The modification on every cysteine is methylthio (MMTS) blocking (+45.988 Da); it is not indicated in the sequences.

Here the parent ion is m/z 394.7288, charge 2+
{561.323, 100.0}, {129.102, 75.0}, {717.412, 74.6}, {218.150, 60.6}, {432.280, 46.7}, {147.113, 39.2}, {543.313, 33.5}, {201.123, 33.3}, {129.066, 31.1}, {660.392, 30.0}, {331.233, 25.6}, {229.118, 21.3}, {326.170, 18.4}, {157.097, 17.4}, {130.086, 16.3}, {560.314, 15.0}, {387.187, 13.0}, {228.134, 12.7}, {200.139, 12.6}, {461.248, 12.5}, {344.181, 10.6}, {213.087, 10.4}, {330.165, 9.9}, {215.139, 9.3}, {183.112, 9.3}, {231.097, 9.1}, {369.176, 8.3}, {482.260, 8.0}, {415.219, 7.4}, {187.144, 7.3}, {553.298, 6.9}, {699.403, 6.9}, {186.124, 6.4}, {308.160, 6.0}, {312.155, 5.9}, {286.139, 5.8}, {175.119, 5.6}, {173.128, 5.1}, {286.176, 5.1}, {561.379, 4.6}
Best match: AGVETLAK, confident, 99%
Modified residues: none
Theoretical neutral mass: 787.4440 Da
Explained intensity: 90%
Bond coverage: 7 of 7
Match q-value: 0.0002
Order not fixed by the main ion series: none
Peak annotations:
mz,ion
561.323,y5
129.102,y1-H2O
717.412,y7
218.150,y2
432.280,y4
147.113,y1
543.313,y5-H2O
201.123,y2-NH3
129.066,b2
660.392,y6
331.233,y3
229.118,VE internal
326.170,ETL-H2O internal
157.097,GV internal
130.086,y1-NH3
387.187,GVET internal
228.134,b3
200.139,a3
344.181,ETL internal
213.087,ET-H2O internal
330.165,VET internal
215.139,TL internal
231.097,ET internal
415.219,ETLA internal
187.144,TL-CO internal
553.298,b6-H2O
699.403,y7-H2O
312.155,VET-H2O internal
286.139,GVE internal
286.176,TLA internal

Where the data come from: Derived from Marchantia polymorpha. Enzyme: trypsin. Fragment spectra were generated by HCD and measured on Orbitrap Exploris 480.